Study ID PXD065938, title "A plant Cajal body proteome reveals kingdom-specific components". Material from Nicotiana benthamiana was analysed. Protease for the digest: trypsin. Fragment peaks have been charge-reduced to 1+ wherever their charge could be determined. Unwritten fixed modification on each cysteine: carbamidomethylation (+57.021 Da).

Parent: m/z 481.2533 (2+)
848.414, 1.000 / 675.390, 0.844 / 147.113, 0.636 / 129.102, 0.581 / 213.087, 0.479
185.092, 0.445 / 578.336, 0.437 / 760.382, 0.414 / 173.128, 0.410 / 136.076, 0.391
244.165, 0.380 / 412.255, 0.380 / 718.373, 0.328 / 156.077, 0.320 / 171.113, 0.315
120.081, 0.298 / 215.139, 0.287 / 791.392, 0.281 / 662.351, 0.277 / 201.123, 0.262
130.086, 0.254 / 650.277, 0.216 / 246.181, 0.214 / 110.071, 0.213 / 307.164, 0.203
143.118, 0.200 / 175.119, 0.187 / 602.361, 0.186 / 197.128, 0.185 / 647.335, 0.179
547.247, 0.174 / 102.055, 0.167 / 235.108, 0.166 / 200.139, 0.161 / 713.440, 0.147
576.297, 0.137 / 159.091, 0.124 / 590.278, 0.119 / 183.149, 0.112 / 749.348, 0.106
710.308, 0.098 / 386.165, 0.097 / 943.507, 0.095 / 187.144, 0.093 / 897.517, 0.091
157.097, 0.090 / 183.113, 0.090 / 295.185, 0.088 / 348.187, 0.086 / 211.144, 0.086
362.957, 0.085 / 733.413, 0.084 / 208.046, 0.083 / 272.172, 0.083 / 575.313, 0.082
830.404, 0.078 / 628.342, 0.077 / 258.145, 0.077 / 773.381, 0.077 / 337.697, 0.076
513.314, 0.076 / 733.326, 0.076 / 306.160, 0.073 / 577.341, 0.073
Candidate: LGESYPAPK, probability 99%
Mods: none | Formula: C44H68N10O14 | Monoisotopic mass: 960.4916 Da | Precursor mass error: +0.4 ppm | Explained intensity: 36% | Bond coverage: 7 of 8 | Protein: Zinc finger CCCH domain-containing protein 13-like isoform X1 (LOC107811702, A0A1S4BTH2) | Precursor neutral mass: 960.492 Da | Residues whose order the peaks leave open: P6-A7
What each peak is:
- E immonium, 102.055
- y1-18, 129.102
- y1-17, 130.086
- Y immonium, 136.076
- a2, 143.118
- y1, 147.113
- b2, 171.113
- y2, 244.165
- y4, 412.255
- y5, 575.313
- y6, 662.351
- y7-18, 773.381
- y7, 791.392
- y8-18, 830.404
- y8, 848.414